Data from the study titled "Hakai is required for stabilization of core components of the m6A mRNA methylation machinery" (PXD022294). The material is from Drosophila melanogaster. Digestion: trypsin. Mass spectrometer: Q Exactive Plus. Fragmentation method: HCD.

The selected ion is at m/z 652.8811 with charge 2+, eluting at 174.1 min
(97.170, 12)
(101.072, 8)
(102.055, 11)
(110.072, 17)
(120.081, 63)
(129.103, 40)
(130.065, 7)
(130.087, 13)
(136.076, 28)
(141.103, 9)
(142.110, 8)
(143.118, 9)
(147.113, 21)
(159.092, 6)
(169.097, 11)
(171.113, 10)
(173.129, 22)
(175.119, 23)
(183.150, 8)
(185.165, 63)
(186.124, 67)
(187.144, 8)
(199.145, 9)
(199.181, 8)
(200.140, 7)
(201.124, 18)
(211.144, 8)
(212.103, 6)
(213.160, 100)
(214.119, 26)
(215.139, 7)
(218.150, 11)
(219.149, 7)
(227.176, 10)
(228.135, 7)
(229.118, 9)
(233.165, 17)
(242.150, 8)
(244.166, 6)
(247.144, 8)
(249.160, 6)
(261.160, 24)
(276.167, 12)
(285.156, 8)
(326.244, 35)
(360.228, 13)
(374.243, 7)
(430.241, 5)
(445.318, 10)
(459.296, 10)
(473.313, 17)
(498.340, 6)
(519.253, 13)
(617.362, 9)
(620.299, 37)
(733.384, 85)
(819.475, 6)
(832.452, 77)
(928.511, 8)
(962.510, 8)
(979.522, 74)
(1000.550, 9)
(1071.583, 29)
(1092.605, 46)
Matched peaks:
175.119 → y1 +R
276.167 → y2 +T
519.253 → y4 +NE
620.299 → y5 +T
733.384 → y6 +I
832.452 → y7 +V
979.522 → y8 +F
1092.605 → y9 +L
213.160 → b2 +VL
326.244 → b3 +L
473.313 → b4 +F
185.165 → a2
445.318 → a4
187.144 → int. IT-CO
199.181 → int. LL-CO
215.139 → int. IT
219.149 → int. FV-CO
227.176 → int. LL
233.165 → int. LF-CO
247.144 → int. FV
261.160 → int. LF
360.228 → int. LFV
374.243 → int. LLF
102.055 → immonium E
120.081 → immonium F
Candidate: VLLFVITNETR
Confidence: near certain, 99%
PTMs: none | Formula: C60H101N15O17 | Monoisotopic mass: 1303.7500 Da | Error: -1.8 ppm | Matched intensity: 60% | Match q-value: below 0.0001 | Protein's organism: Drosophila melanogaster | Neutral mass: 1303.748 Da